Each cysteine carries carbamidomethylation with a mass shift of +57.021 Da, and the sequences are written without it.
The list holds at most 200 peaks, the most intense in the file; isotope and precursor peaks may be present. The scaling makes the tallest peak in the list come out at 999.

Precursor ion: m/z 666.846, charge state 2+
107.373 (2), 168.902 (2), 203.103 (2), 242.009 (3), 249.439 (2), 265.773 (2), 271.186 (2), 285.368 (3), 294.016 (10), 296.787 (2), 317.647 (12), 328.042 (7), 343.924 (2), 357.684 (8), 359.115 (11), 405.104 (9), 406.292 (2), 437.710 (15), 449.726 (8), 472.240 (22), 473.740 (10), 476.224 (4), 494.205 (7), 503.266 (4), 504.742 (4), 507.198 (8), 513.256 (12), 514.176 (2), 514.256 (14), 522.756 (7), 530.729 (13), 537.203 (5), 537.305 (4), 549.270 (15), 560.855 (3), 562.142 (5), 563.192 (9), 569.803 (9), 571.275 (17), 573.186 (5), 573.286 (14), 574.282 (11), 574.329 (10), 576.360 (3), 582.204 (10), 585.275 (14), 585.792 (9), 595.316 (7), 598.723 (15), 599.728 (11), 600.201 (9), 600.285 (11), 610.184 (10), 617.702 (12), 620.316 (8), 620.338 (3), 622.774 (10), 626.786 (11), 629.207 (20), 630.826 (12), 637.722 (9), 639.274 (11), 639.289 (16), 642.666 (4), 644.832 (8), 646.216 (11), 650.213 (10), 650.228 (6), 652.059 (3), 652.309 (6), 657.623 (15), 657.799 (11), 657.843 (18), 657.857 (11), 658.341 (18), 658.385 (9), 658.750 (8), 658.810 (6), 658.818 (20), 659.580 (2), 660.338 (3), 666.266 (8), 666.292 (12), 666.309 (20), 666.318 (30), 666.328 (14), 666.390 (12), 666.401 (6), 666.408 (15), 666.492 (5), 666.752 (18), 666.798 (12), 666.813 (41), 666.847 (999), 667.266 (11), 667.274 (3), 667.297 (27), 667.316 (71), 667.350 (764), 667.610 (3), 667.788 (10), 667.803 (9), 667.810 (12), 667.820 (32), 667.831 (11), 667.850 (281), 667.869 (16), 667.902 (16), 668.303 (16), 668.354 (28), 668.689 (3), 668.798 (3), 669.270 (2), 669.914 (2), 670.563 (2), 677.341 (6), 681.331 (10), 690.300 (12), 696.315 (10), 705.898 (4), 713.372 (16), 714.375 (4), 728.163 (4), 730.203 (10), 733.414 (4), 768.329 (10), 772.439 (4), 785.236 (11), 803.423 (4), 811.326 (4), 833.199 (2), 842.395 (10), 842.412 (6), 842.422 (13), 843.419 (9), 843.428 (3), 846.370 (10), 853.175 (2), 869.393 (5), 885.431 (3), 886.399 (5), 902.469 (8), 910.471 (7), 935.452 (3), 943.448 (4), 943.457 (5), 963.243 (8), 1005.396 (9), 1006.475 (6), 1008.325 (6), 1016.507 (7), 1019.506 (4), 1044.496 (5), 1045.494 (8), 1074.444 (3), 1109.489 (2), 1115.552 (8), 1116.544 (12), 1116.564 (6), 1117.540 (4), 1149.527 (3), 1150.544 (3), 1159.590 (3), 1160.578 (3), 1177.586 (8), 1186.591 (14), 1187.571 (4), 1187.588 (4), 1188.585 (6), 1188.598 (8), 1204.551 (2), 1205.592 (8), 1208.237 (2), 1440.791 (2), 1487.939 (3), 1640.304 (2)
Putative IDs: {"RSNNQIETTAAK": 0.99}
PTMs: none
Formula: C53H93N19O21
Matched intensity: 33%
Cleavages seen: 7 of 11
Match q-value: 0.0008
Protein match: Glutamyl-tRNA(Gln) amidotransferase subunit D (gatD, A0ABY6HQZ2)
Position in protein: 300-311
Protein's organism: Candidatus Lokiarchaeum
Precursor neutral mass: 1331.677 Da
Stretches of unproven order: R1-Q5
Ions assigned: 472.240 is b8^2, 522.756 is b9^2, 549.270 is b10-H2O^2, 585.275 is b11-NH3^2, 600.285 is b5, 620.316 is y6, 657.843 is parent-H2O^2, 658.341 is parent-H2O^2+i, 666.847 is parent^2, 713.372 is b6, 714.375 is b6+i, 733.414 is y7, 842.412 is b7, 943.457 is b8, 1016.507 is a9, 1044.496 is b9, 1115.552 is b10, 1116.564 is b10+i, 1186.591 is b11, 1187.588 is b11+i

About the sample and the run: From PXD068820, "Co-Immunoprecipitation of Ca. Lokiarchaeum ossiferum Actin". The sample originates from Candidatus Lokiarchaeum ossiferum. The sample: material: formaldehyde-crosslinked cell lysate; treatment: IgG beads (control); extract: immunoprecipitation, on-bead digest. Protease for the digest: trypsin. Source instrument: timsTOF HT.